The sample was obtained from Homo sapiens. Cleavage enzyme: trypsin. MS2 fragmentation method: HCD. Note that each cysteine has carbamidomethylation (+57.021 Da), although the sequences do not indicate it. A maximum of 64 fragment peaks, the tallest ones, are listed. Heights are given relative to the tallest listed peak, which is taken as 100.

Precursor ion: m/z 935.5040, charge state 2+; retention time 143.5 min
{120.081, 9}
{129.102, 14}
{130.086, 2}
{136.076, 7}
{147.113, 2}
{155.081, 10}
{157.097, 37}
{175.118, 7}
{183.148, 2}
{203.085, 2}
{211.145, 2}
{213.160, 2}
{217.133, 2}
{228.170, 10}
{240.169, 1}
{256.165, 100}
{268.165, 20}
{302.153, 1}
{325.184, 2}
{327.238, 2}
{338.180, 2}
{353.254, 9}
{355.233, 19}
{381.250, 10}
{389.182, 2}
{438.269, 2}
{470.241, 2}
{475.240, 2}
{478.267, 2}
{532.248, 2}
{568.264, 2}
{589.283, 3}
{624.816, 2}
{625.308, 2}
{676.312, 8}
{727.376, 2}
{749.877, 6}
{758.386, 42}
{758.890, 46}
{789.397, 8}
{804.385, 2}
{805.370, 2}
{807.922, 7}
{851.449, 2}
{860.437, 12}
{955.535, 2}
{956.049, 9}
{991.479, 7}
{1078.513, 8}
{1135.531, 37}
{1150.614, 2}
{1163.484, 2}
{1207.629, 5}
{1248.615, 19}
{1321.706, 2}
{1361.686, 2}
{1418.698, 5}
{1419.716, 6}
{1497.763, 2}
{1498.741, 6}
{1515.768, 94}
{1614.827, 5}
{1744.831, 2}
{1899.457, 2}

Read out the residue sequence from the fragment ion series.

The precursor is at m/z 935.5040, its charge is 2+, and its neutral mass is 1868.993 Da.

Start at 19.018 (water plus a proton) and follow the y series from the C-terminus:
y1 175.118: +156.100 = R
y2 338.180: +163.062 = Y
y3 475.240: +137.060 = H
y4 589.283: +114.043 = N
y5 676.312: +87.029 = S
y6 789.397: +113.085 = L/I
y7 860.437: +71.040 = A
y8 991.479: +131.042 = M
y9 1078.513: +87.034 = S
y10 1135.531: +57.018 = G
y11 1248.615: +113.084 = L/I
y12 1361.686: +113.071 = L/I
y13 1418.698: +57.012 = G
y14 1515.768: +97.070 = P
y15 1614.827: +99.059 = V
MH+ minus the last y ion: 255.17 = a mass that would fit R + V

Stepping through the b ions from the N-terminus, beginning from a proton (1.007):
b ion 157.097: +156.090 = a mass that would fit R, or G + V
b ion 256.165: +99.068 = V
b ion 355.233: +99.068 = V

These singly charged ions give only part of the sequence: <gap 156.090>VVPGLLGSMALSNHYR. Each L may be isoleucine.

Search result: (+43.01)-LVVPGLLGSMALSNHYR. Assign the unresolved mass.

(+43.01)-L weighs 156.090, for the gap of 156.090.
Calculated mass 1868.993 Da; observed 1868.993 Da.

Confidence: 0.99
Marked peaks:
| m/z | ion |
|---|---|
| 175.118 | y1 |
| 338.180 | y2 |
| 475.240 | y3 |
| 589.283 | y4 |
| 676.312 | y5 |
| 789.397 | y6 |
| 860.437 | y7 |
| 991.479 | y8 |
| 1078.513 | y9 |
| 1135.531 | y10 |
| 568.264 | y10^2+ |
| 1248.615 | y11 |
| 624.816 | y11^2+ |
| 1361.686 | y12 |
| 1418.698 | y13 |
| 1515.768 | y14 |
| 758.386 | y14^2+ |
| 1614.827 | y15 |
| 807.922 | y15^2+ |
| 157.097 | b1 |
| 256.165 | b2 |
| 355.233 | b3 |
| 1497.763 | y14-H2O |
| 1498.741 | y14-NH3 |
| 749.877 | y14-NH3^2+ |
| 129.102 | a1 |
| 228.170 | a2 |
| 327.238 | a3 |
| 155.081 | internal PG |
| 203.085 | internal MA |
| 268.165 | internal PGL |
| 381.250 | internal PGLL |
| 389.182 | internal LGSM |
| 438.269 | internal PGLLG |
| 136.076 | immonium Y |
| 758.890 | y14^2+ isotope |